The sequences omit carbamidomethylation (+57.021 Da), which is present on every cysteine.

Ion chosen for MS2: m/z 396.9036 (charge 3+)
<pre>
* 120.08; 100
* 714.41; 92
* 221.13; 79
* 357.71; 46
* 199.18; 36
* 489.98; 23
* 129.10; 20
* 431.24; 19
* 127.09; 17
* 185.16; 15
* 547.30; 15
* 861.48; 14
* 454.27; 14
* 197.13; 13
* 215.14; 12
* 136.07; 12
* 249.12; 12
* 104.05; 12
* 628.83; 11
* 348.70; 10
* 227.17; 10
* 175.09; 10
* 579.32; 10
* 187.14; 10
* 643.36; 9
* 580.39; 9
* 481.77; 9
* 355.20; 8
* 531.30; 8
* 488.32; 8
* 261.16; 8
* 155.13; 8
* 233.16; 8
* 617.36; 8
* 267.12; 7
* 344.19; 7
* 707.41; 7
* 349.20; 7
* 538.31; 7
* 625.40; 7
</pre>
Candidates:
- ILTFPEKVNK - confident, 99%
Modified residues: none
Error: -2.0 ppm
Matched intensity: 74%
Cleavages seen: 7 of 9
Organism: Homo sapiens
Precursor neutral mass: 1187.689 Da
Residues whose order the peaks leave open: K7-V8, N9-K10
Ion assignments: 120.08: imm. F | 129.10: y1-H2O | 187.14: int. LT-CO | 197.13: int. LT-H2O | 199.18: a2 | 215.14: int. LT | 221.13: int. TF-CO | 227.17: b2 | 249.12: int. TF | 261.16: y2 | 348.70: y6-H2O(2+) | 349.20: y6-NH3(2+) | 355.20: int. PEK | 357.71: y6(2+) | 431.24: y7(2+) | 454.27: int. PEKV | 481.77: y8(2+) | 488.32: y4 | 538.31: y9(2+) | 617.36: y5 | 714.41: y6 | 861.48: y7

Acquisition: Source species: Homo sapiens. The sample: extract: whole proteome; method: triplex SILAC (light/medium/heavy), basic reversed-phase fractionation, Q Exactive; silac mix: light lenalidomide 1 uM, medium lenalidomide 10 uM, heavy DMSO; fraction: 14. The peptides come from proteins digested with trypsin. Tandem mass spectra were obtained by HCD.